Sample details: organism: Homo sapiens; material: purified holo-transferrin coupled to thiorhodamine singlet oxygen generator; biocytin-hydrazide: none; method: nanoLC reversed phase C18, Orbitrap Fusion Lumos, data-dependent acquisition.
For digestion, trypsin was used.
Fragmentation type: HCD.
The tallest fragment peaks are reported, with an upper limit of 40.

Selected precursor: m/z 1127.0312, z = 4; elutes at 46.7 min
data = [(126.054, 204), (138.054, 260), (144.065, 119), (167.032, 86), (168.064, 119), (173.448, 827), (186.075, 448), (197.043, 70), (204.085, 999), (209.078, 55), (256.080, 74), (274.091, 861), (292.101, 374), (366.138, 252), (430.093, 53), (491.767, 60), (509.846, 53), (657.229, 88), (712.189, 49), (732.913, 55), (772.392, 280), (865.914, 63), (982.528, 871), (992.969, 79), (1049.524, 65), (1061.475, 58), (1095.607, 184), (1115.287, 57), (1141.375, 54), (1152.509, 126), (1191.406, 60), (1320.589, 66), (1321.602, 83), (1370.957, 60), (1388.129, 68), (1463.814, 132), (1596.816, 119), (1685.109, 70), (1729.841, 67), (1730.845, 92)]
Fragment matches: no ion series assigned
Possible identities: unidentified
Precursor neutral mass: 4504.096 Da